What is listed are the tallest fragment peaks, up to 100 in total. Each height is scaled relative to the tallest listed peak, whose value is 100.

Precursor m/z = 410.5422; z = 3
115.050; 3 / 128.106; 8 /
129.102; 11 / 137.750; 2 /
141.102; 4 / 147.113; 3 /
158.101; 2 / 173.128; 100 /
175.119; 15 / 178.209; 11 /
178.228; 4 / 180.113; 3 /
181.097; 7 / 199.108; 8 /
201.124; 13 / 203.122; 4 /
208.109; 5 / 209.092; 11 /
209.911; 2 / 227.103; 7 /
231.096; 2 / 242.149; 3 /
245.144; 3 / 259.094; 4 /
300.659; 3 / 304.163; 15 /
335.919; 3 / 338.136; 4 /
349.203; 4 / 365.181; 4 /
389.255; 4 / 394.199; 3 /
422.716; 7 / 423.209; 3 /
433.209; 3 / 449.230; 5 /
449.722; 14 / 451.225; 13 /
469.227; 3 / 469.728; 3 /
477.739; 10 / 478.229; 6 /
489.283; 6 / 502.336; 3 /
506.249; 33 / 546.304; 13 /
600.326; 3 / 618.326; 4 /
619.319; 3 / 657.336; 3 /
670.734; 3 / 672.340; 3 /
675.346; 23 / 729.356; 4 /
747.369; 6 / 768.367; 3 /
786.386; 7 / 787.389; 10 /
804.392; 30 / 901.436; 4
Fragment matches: 175.12 is y1 +R, 304.16 is y2 +E, 546.30 is y3 +K[GG], 675.35 is y4 +E, 804.39 is y5 +E, 901.44 is y6 +P, 451.23 is y6^2, 201.12 is b2 +SI, 657.34 is y4-18, 786.39 is y5-18, 506.25 is y7-18^2, 173.13 is a2, 199.11 is int(PE-28), 209.09 is int(PE-18), 227.10 is int(PE), 242.15 is int(IQ), 259.09 is int(EE)
Sequence: SIQPEEK[GG]ER
Probability: 0.99
Not ruled out: none found
Mods: a diglycine remnant of ubiquitin on K7 | Molecular formula: C50H84N16O20 | Explained intensity: 61% | Bonds covered: 7 of 8 | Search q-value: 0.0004 | Organism: Homo sapiens | Precursor neutral mass: 1228.605 Da

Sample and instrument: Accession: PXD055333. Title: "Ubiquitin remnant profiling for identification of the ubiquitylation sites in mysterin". The biological material was derived from Homo sapiens. Protease used: trypsin. Instrument: Orbitrap Fusion Lumos (fragmentation by HCD).